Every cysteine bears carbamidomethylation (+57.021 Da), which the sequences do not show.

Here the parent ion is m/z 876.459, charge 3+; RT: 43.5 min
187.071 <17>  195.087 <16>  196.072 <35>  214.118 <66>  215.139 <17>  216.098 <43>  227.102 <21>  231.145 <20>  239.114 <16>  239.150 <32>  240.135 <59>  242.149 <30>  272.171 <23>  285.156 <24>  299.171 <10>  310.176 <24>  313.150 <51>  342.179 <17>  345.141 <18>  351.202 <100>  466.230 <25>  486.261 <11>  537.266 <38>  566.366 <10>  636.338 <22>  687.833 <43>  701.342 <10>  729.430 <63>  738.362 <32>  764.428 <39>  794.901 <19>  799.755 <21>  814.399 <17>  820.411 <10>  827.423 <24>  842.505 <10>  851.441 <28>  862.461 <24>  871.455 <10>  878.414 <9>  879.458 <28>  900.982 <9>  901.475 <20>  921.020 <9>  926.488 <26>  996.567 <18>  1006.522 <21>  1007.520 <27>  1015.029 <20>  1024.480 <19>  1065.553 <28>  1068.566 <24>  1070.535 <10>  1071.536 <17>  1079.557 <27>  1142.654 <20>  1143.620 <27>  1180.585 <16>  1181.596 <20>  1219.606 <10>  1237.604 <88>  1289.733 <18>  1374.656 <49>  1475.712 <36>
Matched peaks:
351.202,y3 +GFK
466.230,y4 +D
537.266,y5 +A
636.338,y6 +V
764.428,y7 +K
879.458,y8 +D
1065.553,y10 +SV
1180.585,y11 +D
1237.604,y12 +G
1374.656,y13 +H
687.833,y13 2+
1475.712,y14 +T
738.362,y14 2+
794.901,y15 2+ +L
851.441,y16 2+ +L
900.982,y17 2+ +V
1015.029,y19 2+ +EV
1079.557,y20 2+ +E
1143.620,y21 2+ +K
214.118,b2 +(+43.01)-GL
342.179,b3 +Q
827.423,b7
926.488,b8 +V
1219.606,y12-H2O
1006.522,y19-NH3 2+
1070.535,y20-H2O 2+
187.071,int. AD
195.087,int. HG
215.139,int. LT
239.114,int. TH
242.149,int. LQ
1181.596,y11 M+1
Sequence: (+43.01)-GLQKEEVVLLTHGDSVDKVADGFK
P(correct): 99%
Molecular formula: C115H187N31O39 | Monoisotopic mass: 2626.3602 Da | Share of listed intensity explained: 57% | Backbone bonds with an ion: 18 of 23 | Protein: GMP synthase [glutamine-hydrolyzing] (GMPS, P49915) | Position in protein: 142-165 | Species: Homo sapiens | Measured neutral mass: 2626.355 Da

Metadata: The sample was obtained from Homo sapiens. Conditions of this sample: material: lung tissue; clinical group: lung squamous cell carcinoma tumor; method: label-free LC-MS/MS, Q Exactive, basic reversed-phase fractionation; fraction: bRPLC fraction 06. Proteins were proteolysed with trypsin. The fragmentation method was HCD.